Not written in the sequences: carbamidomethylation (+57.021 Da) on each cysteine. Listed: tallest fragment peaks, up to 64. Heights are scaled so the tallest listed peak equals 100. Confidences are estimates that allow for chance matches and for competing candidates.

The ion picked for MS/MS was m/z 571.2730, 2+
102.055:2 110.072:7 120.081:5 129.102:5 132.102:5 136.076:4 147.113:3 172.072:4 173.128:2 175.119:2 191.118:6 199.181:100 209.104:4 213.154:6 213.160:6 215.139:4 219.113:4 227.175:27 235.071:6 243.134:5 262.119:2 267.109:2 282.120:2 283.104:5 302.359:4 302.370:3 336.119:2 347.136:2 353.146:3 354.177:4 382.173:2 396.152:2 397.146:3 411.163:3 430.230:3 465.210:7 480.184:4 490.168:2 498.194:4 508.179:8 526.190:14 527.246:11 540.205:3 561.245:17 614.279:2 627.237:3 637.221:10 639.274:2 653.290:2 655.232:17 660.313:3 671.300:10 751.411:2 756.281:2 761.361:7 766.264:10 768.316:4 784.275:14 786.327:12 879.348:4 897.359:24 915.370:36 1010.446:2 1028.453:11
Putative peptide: IIEDGSHEEL 99%
Mods: none; Elemental formula: C48H76N12O20; Mass error: +1.4 ppm; Matched intensity: 55%; Bonds covered: 7 of 9; Residues whose order the peaks leave open: H7-E9
Peak assignments: 102.055 -> immonium E, 110.072 -> immonium H, 132.102 -> y1, 199.181 -> a2, 227.175 -> b2, 243.134 -> y2-H2O, 267.109 -> internal HE, 282.120 -> internal GSH, 396.152 -> internal HEE, 397.146 -> internal DGSH, 411.163 -> internal GSHE, 527.246 -> y4, 614.279 -> y5, 653.290 -> y6-H2O, 671.300 -> y6, 768.316 -> y7-H2O, 786.327 -> y7, 897.359 -> y8-H2O, 915.370 -> y8, 1010.446 -> b9, 1028.453 -> y9

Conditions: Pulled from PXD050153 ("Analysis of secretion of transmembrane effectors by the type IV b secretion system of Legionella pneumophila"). Species of origin: Legionella pneumophila. Protein digestion was performed with trypsin. Spectra from Q Exactive, fragmentation method HCD.